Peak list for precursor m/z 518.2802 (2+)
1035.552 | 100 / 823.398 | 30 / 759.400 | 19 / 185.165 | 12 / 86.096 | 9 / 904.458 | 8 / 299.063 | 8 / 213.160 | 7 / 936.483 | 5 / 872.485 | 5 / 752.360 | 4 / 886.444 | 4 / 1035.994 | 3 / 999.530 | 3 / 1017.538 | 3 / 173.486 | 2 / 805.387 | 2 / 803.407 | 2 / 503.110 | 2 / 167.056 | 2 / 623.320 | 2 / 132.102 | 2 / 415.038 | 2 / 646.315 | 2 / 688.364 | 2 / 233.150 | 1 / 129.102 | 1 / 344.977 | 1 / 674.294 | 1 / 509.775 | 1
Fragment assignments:
| m/z | ion |
|---|---|
| 132.102 | y1 |
| 233.150 | y2 |
| 623.320 | y5 |
| 752.360 | y6 |
| 823.398 | y7 |
| 936.483 | y8 |
| 213.160 | b2 |
| 803.407 | b7 |
| 904.458 | b8 |
| 688.364 | y6-CH4SO |
| 759.400 | y7-CH4SO |
| 805.387 | y7-H2O |
| 872.485 | y8-CH4SO |
| 886.444 | b8-H2O |
| 185.165 | a2 |
| 1035.552 | precursor |
| 86.096 | imm L/I |
Likeliest peptide: VLAERM[Oxidation]STI
Confidence: 99%
Modified residues: oxidation on M6
Chemical formula: C43H78N12O15S
Calculated monoisotopic mass: 1034.5430 Da
Precursor error: +2.7 ppm
Share of listed intensity explained: 88%
From protein: Nesprin-1 (SYNE1, Q8NF91)
Order taken from the database: R5-S7

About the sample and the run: The material is from Homo sapiens. Experimental condition: run type: fraction series; strain: SK-N-MC expressing HLA-A*02:01; material: cells; health: Ewing sarcoma; treatment: untreated; extract: HLA class I peptides (bb7.2 immunoprecipitation); fraction: 8. Data were acquired on peptides that had not been treated with a protease. For these measurements the instrument was Orbitrap Fusion.